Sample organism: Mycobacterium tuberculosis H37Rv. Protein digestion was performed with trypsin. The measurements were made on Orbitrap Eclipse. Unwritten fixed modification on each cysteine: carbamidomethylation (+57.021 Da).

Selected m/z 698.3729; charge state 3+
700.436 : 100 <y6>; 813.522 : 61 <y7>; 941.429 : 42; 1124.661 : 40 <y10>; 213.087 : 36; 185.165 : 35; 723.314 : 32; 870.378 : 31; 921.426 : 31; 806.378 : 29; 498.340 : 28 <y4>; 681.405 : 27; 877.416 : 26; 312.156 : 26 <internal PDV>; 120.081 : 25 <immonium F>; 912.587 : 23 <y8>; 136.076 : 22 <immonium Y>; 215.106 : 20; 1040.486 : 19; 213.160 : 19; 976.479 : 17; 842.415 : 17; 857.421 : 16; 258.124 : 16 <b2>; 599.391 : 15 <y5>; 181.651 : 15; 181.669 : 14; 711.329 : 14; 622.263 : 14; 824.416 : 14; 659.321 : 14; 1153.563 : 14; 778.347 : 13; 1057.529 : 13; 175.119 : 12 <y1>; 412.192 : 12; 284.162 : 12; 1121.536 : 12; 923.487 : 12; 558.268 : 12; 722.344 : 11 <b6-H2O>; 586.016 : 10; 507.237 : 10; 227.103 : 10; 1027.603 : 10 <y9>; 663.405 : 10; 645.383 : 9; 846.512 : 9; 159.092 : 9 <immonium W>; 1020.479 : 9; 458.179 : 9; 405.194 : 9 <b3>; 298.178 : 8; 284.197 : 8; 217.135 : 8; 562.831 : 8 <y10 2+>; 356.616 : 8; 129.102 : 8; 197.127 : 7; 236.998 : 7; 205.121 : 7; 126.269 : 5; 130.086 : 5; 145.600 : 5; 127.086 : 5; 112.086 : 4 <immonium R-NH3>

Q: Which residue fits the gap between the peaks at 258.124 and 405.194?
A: The observed gap, 147.070, agrees with the residue mass of phenylalanine (F), 147.068.

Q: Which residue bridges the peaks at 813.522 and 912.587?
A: The step is 99.065; valine (V) has residue mass 99.068 and matches it.

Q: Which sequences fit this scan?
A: WAFTYATQPDVITTPLIR (99%)
Probably mixed in: LVAAGDVDTVIVAFTDM[+15.9949]QGR [z=3] - b2 213.160, b3 284.197, y4 507.237, y5 622.263, y6 723.314, y7 870.378, y9 1040.486, y10 1153.563